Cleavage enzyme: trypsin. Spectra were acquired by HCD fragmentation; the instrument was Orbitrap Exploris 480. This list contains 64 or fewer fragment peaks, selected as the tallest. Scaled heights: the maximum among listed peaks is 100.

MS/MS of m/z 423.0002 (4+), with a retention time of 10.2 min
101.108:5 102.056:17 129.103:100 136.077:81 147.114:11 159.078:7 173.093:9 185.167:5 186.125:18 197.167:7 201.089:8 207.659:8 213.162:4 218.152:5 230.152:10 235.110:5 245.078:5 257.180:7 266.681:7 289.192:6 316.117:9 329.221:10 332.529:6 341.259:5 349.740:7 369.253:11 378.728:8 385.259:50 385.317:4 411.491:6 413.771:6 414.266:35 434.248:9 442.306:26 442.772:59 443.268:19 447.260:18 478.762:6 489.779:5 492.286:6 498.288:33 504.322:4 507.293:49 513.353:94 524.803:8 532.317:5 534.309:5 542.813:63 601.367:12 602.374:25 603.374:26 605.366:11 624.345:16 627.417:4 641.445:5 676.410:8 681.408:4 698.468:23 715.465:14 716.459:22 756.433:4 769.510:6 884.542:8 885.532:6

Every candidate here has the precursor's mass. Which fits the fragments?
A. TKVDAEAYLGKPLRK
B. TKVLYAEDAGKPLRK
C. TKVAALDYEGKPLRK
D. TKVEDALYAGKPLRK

Chosen: B (TKVLYAEDAGKPLRK).

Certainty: very strong, 99%
Marked peaks:
| m/z | ion |
|---|---|
| 129.103 | y1-18 |
| 513.353 | y4 |
| 136.077 | immonium Y |
| 542.813 | y10^2 |
| 442.772 | y8^2 |
| 385.259 | y7^2 |
| 507.293 | y9^2 |
| 498.288 | y9-18^2 |
| 442.306 | b4 |
| 698.468 | y6 |
| 447.260 | internal-VLYA |
| 186.125 | internal-GK |
| 102.056 | immonium E |
| 624.345 | y11^2 |
| 605.366 | b5 |
| 147.114 | y1 |
| 230.152 | b2 |
| 329.221 | b3 |
| 316.117 | internal-AED |
| 173.093 | internal-AE-28 |
| 676.410 | b6 |
| 884.542 | y8 |
| 201.089 | internal-AE |
| 257.180 | y4^2 |
| 349.740 | y6^2 |
| 769.510 | y7 |
| 641.445 | y5 |
| 341.259 | internal-KVL |
| 235.110 | internal-YA |
| 101.108 | immonium K |
| 185.167 | internal-VL-28 |
| 245.078 | internal-ED |
| 213.162 | internal-VL |
| 504.322 | internal-KVLY |